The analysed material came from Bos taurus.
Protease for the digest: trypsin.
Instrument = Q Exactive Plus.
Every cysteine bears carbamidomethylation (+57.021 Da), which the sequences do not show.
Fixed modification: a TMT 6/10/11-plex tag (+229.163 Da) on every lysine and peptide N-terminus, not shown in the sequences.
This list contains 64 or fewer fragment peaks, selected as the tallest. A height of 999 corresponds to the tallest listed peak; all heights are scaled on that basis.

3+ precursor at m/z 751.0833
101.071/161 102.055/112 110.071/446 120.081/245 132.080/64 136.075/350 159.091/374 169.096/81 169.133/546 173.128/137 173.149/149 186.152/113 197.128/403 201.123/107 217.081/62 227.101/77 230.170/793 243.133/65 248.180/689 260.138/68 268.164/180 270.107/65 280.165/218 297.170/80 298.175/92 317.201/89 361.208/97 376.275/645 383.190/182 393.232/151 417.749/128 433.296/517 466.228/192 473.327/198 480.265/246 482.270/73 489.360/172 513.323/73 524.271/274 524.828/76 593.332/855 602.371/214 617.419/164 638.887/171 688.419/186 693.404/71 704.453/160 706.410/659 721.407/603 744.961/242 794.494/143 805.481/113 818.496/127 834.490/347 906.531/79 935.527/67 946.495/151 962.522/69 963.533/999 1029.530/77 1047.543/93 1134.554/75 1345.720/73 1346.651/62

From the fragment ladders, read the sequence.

Precursor: m/z 751.0833; charge: 3+; neutral mass: 2250.228 Da.

y series, reading in from the C-terminus, initial value water plus a proton (19.018):
y1 376.275: +357.257 = K(+229.16)
y2 433.296: +57.021 = G
y3 593.332: +160.036 = C(+57.02)
y4 706.410: +113.078 = L/I
y5 805.481: +99.071 = V
y6 906.531: +101.050 = T
The gap from the last y ion to the whole peptide (MH+) is 1344.70, which corresponds to unidentified residues

b series (read from the N-terminus; start 1.007, a proton):
b1 317.201: +316.194 = S with the terminal +229.16
b2 480.265: +163.064 = Y
b4 721.407: +241.142 = a gap that may be L/I + Q (this step gives no order)
b5 834.490: +113.083 = L/I
b6 963.533: +129.043 = E
b(n) 1345.720: +382.187 = unidentified residues

Result: SY{241.142}LE{382.187}TVLCGK, incomplete where a mass is shown. Any L could be I.

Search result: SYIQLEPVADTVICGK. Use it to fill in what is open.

Gap 241.142 -> IQ (241.143)
Gap 382.187 -> PVAD (382.185)
The whole peptide comes to 2250.234 Da, against 2250.228 measured.

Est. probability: 99%
Marked peaks: 101.07 [imm. Q], 102.06 [imm. E], 136.08 [imm. Y], 230.17 [cleaved tag], 268.16 [internal-PVA], 297.17 [y3²⁺], 317.20 [b1], 376.28 [y1], 383.19 [internal-PVAD], 433.30 [y2], 480.27 [b2], 593.33 [y3], 706.41 [y4], 721.41 [b4], 805.48 [y5], 834.49 [b5], 906.53 [y6], 963.53 [b6], 1345.72 [b10]